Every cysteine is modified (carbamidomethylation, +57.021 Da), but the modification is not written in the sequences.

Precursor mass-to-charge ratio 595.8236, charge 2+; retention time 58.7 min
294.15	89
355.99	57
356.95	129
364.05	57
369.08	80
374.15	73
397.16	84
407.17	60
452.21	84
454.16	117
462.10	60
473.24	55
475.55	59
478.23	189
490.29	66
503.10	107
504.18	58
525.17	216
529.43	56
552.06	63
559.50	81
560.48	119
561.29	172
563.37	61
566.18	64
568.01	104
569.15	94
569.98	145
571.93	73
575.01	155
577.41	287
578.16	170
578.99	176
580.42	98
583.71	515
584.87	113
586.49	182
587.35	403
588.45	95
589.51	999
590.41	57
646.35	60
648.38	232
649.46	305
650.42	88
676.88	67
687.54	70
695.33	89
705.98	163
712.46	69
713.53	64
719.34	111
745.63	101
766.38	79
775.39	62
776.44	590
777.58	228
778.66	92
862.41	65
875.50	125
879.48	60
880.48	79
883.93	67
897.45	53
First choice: EGEVGAAVALFK
Confidence in the match: confident, 99%
Formula: C54H87N13O17
Calculated mass: 1189.6343 Da
Precursor mass error: -1.4 ppm
Matched intensity: 30%
Backbone bonds with an ion: 8 of 11
Observed mass: 1189.633 Da
Order not fixed by the main ion series: E1-E3, F11-K12
Peak identities:
y2: 294.15
b4-18: 397.16
y3: 407.17
b5-18: 454.16
y4: 478.23
b6-18: 525.17
y5: 577.41
y6: 648.38
b8-18: 695.33
y7: 719.34
b9-18: 766.38
y8: 776.44
y8+i: 777.58
y9: 875.50
b10-18: 879.48
b10: 897.45

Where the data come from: Digestion enzyme: trypsin. Frag. method: CID. Low-resolution MS/MS; allow 0.5 m/z on fragment masses.